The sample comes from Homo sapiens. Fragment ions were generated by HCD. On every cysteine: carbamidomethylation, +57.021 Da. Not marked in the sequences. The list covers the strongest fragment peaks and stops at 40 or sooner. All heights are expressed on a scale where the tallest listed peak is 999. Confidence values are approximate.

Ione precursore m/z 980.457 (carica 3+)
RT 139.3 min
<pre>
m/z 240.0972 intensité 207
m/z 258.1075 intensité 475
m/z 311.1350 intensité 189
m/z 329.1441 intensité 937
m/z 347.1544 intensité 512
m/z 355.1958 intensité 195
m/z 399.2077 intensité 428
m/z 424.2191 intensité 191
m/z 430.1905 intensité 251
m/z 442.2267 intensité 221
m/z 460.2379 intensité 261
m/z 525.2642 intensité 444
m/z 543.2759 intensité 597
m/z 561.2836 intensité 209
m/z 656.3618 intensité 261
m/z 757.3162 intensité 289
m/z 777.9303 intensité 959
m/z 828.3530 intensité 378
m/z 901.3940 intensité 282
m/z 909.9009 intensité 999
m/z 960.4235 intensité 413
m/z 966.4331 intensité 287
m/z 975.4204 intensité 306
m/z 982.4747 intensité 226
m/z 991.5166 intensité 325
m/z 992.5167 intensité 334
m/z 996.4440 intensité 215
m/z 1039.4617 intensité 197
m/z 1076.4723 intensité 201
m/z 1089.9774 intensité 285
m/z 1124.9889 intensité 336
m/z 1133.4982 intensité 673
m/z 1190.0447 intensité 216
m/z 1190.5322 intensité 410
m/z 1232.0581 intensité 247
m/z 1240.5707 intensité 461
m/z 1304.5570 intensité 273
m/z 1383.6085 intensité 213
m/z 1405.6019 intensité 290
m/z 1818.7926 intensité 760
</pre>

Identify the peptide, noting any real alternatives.
STSAITISTSATPTNTTNNTFANEDSHR (confidence 99%)

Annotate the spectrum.
m/z 258.1075: b3-H2O
m/z 329.1441: b4-H2O
m/z 347.1544: b4
m/z 399.2077: y3
m/z 442.2267: b5-H2O
m/z 460.2379: b5
m/z 543.2759: b6-H2O
m/z 561.2836: b6
m/z 656.3618: b7-H2O
m/z 757.3162: y6
m/z 828.3530: y7
m/z 901.3940: y16-NH3^2
m/z 909.9009: y16^2
m/z 960.4235: y17^2
m/z 975.4204: y8
m/z 1039.4617: y19^2
m/z 1076.4723: y9
m/z 1089.9774: y20^2
m/z 1124.9889: y21-NH3^2
m/z 1133.4982: y21^2
m/z 1190.0447: y22^2
m/z 1232.0581: y23-NH3^2
m/z 1240.5707: y23^2
m/z 1304.5570: y11
m/z 1405.6019: y12
m/z 1818.7926: y16